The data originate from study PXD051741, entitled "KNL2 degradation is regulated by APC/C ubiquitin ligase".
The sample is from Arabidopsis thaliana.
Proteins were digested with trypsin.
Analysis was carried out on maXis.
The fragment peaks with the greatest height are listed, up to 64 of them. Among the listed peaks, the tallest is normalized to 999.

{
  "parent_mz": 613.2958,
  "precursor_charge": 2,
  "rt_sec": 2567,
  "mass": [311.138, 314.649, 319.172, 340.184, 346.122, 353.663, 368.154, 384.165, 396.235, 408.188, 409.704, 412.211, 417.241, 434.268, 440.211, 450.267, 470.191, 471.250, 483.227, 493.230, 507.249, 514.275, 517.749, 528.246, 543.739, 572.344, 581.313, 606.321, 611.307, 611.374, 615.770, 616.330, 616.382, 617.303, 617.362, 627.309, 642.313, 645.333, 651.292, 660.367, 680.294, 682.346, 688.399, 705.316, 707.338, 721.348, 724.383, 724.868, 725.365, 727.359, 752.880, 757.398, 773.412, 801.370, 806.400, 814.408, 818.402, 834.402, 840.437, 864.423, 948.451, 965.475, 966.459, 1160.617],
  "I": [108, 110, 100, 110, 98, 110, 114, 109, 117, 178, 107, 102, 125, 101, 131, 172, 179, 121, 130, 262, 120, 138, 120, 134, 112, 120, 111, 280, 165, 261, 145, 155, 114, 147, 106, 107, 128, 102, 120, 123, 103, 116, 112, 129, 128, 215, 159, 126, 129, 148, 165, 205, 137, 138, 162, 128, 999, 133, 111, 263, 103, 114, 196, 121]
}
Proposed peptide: YPFPDLSSSGR
Probability: 0.99
PTMs: none; Monoisotopic mass: 1224.5775 Da; Error: -0.4 ppm; Bonds covered: 5 of 10; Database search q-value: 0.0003; Precursor neutral mass: 1224.577 Da; Order not fixed by the main ion series: Y1-P2, L6-S8, S9-R11
Peak annotations: 319.172 is y3+, 606.321 is y6+, 721.348 is y7+, 818.402 is y8+, 409.704 is y8++, 965.475 is y9+, 408.188 is b3+, 801.370 is y8-NH3+, 948.451 is y9-NH3+